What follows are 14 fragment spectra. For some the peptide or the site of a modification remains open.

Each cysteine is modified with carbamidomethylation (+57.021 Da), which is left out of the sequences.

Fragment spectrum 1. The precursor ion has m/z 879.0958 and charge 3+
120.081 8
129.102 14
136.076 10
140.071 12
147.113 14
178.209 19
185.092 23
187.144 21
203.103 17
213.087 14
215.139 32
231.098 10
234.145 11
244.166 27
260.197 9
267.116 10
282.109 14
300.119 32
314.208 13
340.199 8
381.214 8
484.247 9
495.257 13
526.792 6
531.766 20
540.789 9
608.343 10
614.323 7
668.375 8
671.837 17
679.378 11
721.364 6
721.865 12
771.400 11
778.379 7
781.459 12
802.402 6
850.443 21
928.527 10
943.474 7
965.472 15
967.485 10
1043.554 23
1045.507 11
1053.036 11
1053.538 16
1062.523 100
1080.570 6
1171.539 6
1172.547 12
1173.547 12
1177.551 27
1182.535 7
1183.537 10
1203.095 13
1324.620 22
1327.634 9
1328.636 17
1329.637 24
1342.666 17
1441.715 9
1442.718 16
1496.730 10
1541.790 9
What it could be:
1) ETPSDPNKKAEIFN(deam)PN(deam)GNALNFSK as its M+1 isotope, probability 90%
PTMs: deamidation on N14 and deamidation on N16 | Calculated monoisotopic mass: 2633.2609 Da | Matched intensity: 45% | Stretches of unproven order: E1-T2, P3-D5, P6-I12, G17-N18
Peak identities: 120.081 is imm. F; 129.102 is y1-H2O; 147.113 is y1; 203.103 is a2; 213.087 is b2-H2O; 231.098 is b2; 234.145 is y2; 282.109 is int(PSD-H2O); 300.119 is int(PSD); 340.199 is int(PNK); 381.214 is y3; 495.257 is y4; 531.766 is y10^2; 608.343 is y5; 668.375 is int(PNKKAE); 679.378 is y6; 850.443 is y8; 965.472 is y9; 1053.036 is y19^2; 1053.538 is y19^2 13C; 1062.523 is y10; 1177.551 is y11; 1324.620 is y12

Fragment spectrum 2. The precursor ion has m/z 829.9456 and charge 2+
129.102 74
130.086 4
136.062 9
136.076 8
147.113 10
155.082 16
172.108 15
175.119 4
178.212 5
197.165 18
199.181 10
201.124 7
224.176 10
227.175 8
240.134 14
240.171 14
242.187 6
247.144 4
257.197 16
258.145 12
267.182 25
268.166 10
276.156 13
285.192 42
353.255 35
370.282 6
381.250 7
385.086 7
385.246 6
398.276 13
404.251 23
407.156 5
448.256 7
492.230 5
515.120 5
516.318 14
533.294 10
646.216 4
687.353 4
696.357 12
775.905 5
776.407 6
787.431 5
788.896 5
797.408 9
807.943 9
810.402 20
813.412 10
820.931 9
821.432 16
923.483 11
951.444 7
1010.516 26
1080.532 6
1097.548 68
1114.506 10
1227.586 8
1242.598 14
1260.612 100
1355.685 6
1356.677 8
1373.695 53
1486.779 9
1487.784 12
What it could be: unknown

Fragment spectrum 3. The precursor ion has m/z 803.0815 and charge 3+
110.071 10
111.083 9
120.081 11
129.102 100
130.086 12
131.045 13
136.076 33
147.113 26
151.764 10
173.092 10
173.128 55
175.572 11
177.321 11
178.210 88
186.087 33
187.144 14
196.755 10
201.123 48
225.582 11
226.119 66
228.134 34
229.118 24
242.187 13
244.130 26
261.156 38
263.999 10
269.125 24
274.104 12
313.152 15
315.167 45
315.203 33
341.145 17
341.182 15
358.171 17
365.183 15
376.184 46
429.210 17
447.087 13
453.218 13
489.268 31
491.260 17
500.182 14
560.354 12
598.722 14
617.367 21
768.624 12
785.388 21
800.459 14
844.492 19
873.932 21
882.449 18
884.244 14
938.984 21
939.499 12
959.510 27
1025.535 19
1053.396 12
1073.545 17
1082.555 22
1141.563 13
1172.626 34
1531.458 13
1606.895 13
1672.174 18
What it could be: no peptide assigned

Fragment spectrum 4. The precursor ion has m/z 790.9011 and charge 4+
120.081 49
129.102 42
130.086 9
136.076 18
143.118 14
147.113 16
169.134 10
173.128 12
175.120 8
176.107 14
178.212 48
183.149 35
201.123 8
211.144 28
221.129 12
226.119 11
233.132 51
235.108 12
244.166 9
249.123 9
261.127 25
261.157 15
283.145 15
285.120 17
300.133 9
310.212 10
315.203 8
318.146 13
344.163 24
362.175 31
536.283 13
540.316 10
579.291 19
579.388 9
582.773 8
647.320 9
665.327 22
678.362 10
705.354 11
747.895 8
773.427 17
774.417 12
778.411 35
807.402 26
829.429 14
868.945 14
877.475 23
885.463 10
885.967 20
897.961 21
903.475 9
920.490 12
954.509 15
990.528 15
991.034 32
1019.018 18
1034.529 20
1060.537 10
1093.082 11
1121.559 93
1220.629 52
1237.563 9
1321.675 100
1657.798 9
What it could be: no reliable match

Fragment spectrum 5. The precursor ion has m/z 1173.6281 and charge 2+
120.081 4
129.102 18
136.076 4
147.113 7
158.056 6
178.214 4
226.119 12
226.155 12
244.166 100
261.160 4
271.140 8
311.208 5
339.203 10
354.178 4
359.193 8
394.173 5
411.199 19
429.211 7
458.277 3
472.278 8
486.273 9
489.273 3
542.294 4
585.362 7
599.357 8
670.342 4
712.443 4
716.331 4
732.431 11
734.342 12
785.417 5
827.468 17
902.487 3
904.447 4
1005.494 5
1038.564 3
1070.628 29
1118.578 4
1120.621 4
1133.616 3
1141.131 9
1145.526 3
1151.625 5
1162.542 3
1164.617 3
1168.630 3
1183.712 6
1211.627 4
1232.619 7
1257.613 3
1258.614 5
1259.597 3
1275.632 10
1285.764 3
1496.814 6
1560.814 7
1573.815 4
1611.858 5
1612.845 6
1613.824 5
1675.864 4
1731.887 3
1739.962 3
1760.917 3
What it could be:
1) (ac)-N(deam)LTGIKDM(ox)ETLPGAIFIIDPK as its M+1 isotope, probability 99%
PTMs: acetylation on the N-terminus, deamidation on N1 and oxidation on M8 | Calculated monoisotopic mass: 2344.2236 Da | Matched intensity: 67% | Stretches of unproven order: N1-I5, M8-T10, P12-I15
Peak identities: 120.081 is imm. F; 129.102 is y1-H2O; 147.113 is y1; 226.119 is int(PGA); 226.155 is y2-H2O; 244.166 is y2; 261.160 is int(IF); 339.203 is int(LPGA); 359.193 is y3; 472.278 is y4; 486.273 is int(PGAIF); 489.273 is int(FIID); 585.362 is y5; 599.357 is int(PGAIFI); 732.431 is y6; 785.417 is b7; 902.487 is y16^2; 1070.628 is y10; 1141.131 is precursor-CH4SO^2; 1145.526 is b10-NH3; 1162.542 is b10; 1164.617 is precursor-NH3^2; 1183.712 is y11; 1211.627 is b11-CH4SO; 1257.613 is b11-H2O; 1258.614 is b11-H2O 13C; 1259.597 is b11-H2O 13C2; 1275.632 is b11; 1560.814 is y14; 1611.858 is y15-CH4SO; 1612.845 is y15-CH4SO 13C; 1613.824 is b15; 1675.864 is y15; 1739.962 is y16-CH4SO

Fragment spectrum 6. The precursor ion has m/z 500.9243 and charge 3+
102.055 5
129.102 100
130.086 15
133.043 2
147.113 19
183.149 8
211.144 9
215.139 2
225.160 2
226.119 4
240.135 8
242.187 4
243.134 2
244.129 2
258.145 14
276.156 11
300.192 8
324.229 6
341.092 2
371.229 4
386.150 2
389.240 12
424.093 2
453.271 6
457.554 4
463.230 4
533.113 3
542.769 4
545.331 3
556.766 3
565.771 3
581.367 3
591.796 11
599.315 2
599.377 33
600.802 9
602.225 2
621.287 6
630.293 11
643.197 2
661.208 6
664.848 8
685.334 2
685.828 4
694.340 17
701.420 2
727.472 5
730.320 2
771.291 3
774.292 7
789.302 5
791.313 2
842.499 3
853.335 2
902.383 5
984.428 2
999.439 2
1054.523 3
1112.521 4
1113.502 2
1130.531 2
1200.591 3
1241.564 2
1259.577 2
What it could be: unknown

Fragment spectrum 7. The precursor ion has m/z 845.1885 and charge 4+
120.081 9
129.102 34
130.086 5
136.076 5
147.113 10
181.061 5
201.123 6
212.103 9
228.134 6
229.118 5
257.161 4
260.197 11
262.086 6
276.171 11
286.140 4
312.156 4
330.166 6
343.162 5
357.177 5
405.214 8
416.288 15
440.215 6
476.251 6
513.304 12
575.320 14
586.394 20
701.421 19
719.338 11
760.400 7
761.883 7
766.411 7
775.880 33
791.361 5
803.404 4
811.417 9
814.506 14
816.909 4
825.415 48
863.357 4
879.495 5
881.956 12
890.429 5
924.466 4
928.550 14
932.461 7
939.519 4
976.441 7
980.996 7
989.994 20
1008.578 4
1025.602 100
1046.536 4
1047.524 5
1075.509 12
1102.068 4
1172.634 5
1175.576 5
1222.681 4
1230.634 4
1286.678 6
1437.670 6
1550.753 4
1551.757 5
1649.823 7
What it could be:
1) FKEAVGQGDKDFDLVITDINM(ox)PNLDGIGVIK, probability 99%
PTMs: oxidation on M21 | Calculated monoisotopic mass: 3376.7225 Da | Matched intensity: 84% | Stretches of unproven order: F1-K2, G6-Q7, G8-D11, F12-D13, T17-D18, G26-I27, G28-V29
Peak identities: 120.081 is imm. F; 129.102 is y1-H2O; 130.086 is y1-NH3; 147.113 is y1; 201.123 is int(DL-CO); 212.103 is int(PN); 228.134 is int(IN); 229.118 is int(DL); 260.197 is y2; 262.086 is int(NM(ox)); 276.171 is b2; 286.140 is int(LDG); 312.156 is int(ITD-H2O); 330.166 is int(ITD); 343.162 is int(DIN); 357.177 is int(EAVG); 405.214 is b3; 416.288 is y4; 440.215 is int(PNLD); 476.251 is b4; 513.304 is y10^2; 575.320 is b5; 586.394 is y6; 701.421 is y7; 719.338 is b13^2; 760.400 is b7; 775.880 is b14^2; 814.506 is y8; 825.415 is b15^2; 881.956 is b16^2; 928.550 is y9; 980.996 is b18-H2O^2; 989.994 is b18^2; 1008.578 is y10-NH3; 1025.602 is y10; 1046.536 is b19^2; 1172.634 is y11; 1175.576 is b11; 1222.681 is y12-CH4SO; 1286.678 is y12; 1437.670 is b13; 1550.753 is b14; 1551.757 is b14 13C; 1649.823 is b15

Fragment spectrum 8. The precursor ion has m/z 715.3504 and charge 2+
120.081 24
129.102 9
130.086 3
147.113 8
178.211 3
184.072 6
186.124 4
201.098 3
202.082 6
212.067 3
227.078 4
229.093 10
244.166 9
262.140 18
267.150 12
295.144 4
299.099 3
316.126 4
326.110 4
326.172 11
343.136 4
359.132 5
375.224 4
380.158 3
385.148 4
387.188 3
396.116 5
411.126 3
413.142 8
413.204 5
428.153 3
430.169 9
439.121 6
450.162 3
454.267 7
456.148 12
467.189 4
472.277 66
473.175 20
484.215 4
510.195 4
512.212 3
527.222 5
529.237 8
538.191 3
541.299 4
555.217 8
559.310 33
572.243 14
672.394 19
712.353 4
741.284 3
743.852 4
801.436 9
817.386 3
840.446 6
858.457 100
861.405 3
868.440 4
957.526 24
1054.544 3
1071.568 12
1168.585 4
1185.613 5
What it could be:
1) (ac)-SN(deam)NNVGELSPLDK, probability 80%
2) (ac)-SNN(deam)NVGELSPLDK, probability 5%
3) none of these, probability 15%
Peak identities, taking the likeliest candidate: 129.102 is y1-H2O; 130.086 is y1-NH3; 147.113 is y1; 201.098 is int(NN-CO); 229.093 is int(NN); 262.140 is y2; 326.172 is int(PLD); 375.224 is y3; 387.188 is int(GELS); 413.204 is int(SPLD); 454.267 is y4-H2O; 472.277 is y4; 541.299 is y5-H2O; 559.310 is y5; 672.394 is y6; 801.436 is y7; 840.446 is y8-H2O; 858.457 is y8; 957.526 is y9; 1054.544 is y10-NH3; 1071.568 is y10; 1185.613 is y11

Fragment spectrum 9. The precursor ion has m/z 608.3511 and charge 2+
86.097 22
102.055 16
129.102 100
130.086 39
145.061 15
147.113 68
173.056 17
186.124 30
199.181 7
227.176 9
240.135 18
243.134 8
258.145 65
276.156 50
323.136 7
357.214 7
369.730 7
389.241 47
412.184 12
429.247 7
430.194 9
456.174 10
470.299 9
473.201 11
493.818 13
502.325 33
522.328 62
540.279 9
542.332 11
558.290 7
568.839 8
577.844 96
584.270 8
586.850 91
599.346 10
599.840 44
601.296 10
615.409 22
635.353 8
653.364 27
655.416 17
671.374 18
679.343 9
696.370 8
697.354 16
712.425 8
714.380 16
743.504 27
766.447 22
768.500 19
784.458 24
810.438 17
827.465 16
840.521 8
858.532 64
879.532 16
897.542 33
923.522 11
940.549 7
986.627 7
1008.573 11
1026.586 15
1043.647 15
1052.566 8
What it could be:
1) (ac)-EGKDKIILEK as its M+1 isotope, probability 90%
PTMs: acetylation on the N-terminus | Calculated monoisotopic mass: 1213.6918 Da | Matched intensity: 50% | Stretches of unproven order: none
Peak identities: 86.097 is imm. L/I; 102.055 is imm. E; 129.102 is y1-H2O; 130.086 is y1-NH3; 147.113 is y1; 258.145 is y2-H2O; 276.156 is y2; 357.214 is int(DKI); 389.241 is y3; 429.247 is int(GKDK); 470.299 is int(DKII); 493.818 is y8^2; 502.325 is y4; 522.328 is y9^2; 599.346 is precursor-NH3^2; 599.840 is precursor-NH3^2 13C; 615.409 is y5; 743.504 is y6; 840.521 is y7-H2O; 858.532 is y7; 986.627 is y8; 1043.647 is y9

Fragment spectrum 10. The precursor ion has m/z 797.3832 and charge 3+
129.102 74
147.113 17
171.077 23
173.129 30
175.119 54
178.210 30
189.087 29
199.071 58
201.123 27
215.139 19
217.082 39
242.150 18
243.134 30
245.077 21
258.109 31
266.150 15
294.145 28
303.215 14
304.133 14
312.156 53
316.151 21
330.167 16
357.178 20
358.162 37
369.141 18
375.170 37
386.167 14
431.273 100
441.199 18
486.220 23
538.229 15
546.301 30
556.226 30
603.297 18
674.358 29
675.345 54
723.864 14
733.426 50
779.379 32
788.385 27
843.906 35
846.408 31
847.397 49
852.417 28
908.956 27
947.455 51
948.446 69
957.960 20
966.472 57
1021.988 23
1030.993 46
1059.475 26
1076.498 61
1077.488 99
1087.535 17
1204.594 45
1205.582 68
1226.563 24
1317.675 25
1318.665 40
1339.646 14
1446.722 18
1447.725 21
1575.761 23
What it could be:
1) ESLEDLQEQLKETGDEN(deam)QKR, probability 98%
PTMs: deamidation on N17 | Calculated monoisotopic mass: 2389.1245 Da | Matched intensity: 71% | Stretches of unproven order: E1-S2, G14-D15
Peak identities: 173.129 is int(SL-CO); 175.119 is y1; 189.087 is a2; 199.071 is b2-H2O; 201.123 is int(SL); 215.139 is int(LE-CO); 217.082 is b2; 242.150 is int(LQ); 243.134 is int(LE); 245.077 is int(ED); 258.109 is int(QE); 303.215 is y2; 312.156 is b3-H2O; 330.167 is b3; 357.178 is int(DLQ); 358.162 is int(LED); 386.167 is int(QEQ); 431.273 is y3; 441.199 is b4-H2O; 486.220 is int(EDLQ); 546.301 is y4; 556.226 is b5-H2O; 603.297 is y10^2; 675.345 is y5; 723.864 is y12^2; 779.379 is y13-H2O^2; 788.385 is y13^2; 843.906 is y14-NH3^2; 847.397 is y7; 852.417 is y14^2; 908.956 is y15^2; 948.446 is y8; 957.960 is y16-NH3^2; 966.472 is y16^2; 1021.988 is y17-H2O^2; 1030.993 is y17^2; 1059.475 is y9-H2O; 1077.488 is y9; 1087.535 is y18^2; 1205.582 is y10; 1318.665 is y11; 1446.722 is y12; 1447.725 is y12 13C; 1575.761 is y13

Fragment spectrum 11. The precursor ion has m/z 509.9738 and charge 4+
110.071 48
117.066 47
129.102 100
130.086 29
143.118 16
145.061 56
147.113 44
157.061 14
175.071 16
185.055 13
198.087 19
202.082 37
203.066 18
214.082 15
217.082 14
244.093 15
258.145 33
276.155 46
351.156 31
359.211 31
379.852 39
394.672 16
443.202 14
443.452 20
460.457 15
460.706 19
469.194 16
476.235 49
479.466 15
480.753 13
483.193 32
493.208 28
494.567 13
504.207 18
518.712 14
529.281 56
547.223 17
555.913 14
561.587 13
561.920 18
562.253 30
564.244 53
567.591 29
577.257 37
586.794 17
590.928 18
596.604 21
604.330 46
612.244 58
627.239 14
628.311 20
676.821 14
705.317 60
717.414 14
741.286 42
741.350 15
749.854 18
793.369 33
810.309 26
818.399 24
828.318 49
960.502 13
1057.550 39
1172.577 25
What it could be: no peptide assigned

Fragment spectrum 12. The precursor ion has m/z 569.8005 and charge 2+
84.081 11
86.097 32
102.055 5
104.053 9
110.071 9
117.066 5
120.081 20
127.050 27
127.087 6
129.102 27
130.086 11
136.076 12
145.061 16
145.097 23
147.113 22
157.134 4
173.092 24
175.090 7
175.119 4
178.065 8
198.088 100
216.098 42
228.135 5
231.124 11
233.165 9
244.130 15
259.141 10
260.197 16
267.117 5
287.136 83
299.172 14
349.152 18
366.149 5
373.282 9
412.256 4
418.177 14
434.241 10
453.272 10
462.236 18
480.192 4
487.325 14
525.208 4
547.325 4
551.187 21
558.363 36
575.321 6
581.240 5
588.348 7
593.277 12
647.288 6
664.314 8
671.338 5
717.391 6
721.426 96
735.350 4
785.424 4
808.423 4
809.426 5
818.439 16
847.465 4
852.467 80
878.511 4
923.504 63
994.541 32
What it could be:
1) (ac)-TAAMYANLIK as its M+1 isotope, probability 90%
PTMs: acetylation on the N-terminus | Calculated monoisotopic mass: 1136.5900 Da | Matched intensity: 47% | Stretches of unproven order: none
Peak identities: 84.081 is imm. K-NH3; 86.097 is imm. L/I; 104.053 is imm. M; 129.102 is y1-H2O; 130.086 is y1-NH3; 136.076 is imm. Y; 147.113 is y1; 260.197 is y2; 299.172 is int(ANL); 349.152 is int(YAN); 366.149 is int(AMY); 373.282 is y3; 412.256 is int(ANLI); 462.236 is int(YANL); 480.192 is int(MYAN); 487.325 is y4; 558.363 is y5; 721.426 is y6; 852.467 is y7; 923.504 is y8; 994.541 is y9

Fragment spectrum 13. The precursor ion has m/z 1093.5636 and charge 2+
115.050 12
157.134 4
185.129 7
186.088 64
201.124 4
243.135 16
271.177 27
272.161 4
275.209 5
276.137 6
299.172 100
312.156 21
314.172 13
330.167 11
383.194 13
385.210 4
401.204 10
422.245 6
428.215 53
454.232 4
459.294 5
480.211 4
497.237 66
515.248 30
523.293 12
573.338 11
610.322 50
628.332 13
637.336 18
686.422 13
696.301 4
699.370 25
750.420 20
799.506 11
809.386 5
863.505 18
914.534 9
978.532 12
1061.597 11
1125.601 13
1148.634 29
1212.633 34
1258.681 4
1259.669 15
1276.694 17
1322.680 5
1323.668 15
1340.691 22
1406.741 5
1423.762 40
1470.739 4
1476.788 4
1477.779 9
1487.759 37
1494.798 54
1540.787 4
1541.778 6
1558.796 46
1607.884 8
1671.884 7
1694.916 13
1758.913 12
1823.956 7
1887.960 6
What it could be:
1) (ac)-AALESIAFQSFDILNTM(ox)KK as its M+1 isotope, probability 99%
PTMs: acetylation on the N-terminus and oxidation on M17 | Calculated monoisotopic mass: 2184.1137 Da | Matched intensity: 52% | Stretches of unproven order: A1-L3
Peak identities: 272.161 is int(SIA); 275.209 is y2; 312.156 is int(LES-H2O); 314.172 is int(ALE); 330.167 is int(LES); 401.204 is int(ALES); 422.245 is y3; 459.294 is y4-CH4SO; 523.293 is y4; 573.338 is y5-CH4SO; 637.336 is y5; 686.422 is y6-CH4SO; 750.420 is y6; 799.506 is y7-CH4SO; 863.505 is y7; 914.534 is y8-CH4SO; 978.532 is y8; 1061.597 is y9-CH4SO; 1125.601 is y9; 1148.634 is y10-CH4SO; 1212.633 is y10; 1276.694 is y11-CH4SO; 1322.680 is y11-H2O; 1323.668 is y11-NH3; 1340.691 is y11; 1423.762 is y12-CH4SO; 1470.739 is y12-NH3; 1487.759 is y12; 1494.798 is y13-CH4SO; 1540.787 is y13-H2O; 1541.778 is y13-NH3; 1558.796 is y13; 1607.884 is y14-CH4SO; 1671.884 is y14; 1694.916 is y15-CH4SO; 1758.913 is y15; 1823.956 is y16-CH4SO; 1887.960 is y16

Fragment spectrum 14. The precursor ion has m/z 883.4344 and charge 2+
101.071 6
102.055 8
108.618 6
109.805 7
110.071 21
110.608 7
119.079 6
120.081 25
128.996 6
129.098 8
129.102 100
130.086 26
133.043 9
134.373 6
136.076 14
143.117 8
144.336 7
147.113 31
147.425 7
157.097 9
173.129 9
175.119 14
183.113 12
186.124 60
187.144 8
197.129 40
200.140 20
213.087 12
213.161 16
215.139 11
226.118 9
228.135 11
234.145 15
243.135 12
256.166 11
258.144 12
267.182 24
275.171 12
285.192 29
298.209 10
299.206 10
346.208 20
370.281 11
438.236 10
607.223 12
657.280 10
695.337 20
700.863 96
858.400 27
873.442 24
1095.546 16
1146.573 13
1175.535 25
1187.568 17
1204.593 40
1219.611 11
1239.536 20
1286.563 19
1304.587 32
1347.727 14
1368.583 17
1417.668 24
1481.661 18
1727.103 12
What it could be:
1) GKVLESFM(ox)YGYEAGAK, probability 90%
PTMs: oxidation on M8 | Calculated monoisotopic mass: 1764.8393 Da | Matched intensity: 48% | Stretches of unproven order: G1-K2, S6-M8, G10-E12, G14-A15
Peak identities: 102.055 is imm. E; 120.081 is imm. F; 129.102 is y1-H2O; 130.086 is y1-NH3; 136.076 is imm. Y; 147.113 is y1; 186.124 is b2; 200.140 is y2-H2O; 258.144 is y3-NH3; 267.182 is b3-H2O; 275.171 is y3; 285.192 is b3; 346.208 is y4; 695.337 is y7; 858.400 is y8; 1175.535 is y11-CH4SO; 1239.536 is y11; 1304.587 is y12-CH4SO; 1368.583 is y12; 1417.668 is y13-CH4SO; 1481.661 is y13

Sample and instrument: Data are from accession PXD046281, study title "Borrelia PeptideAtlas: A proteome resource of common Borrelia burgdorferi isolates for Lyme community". Origin (species): Borreliella burgdorferi.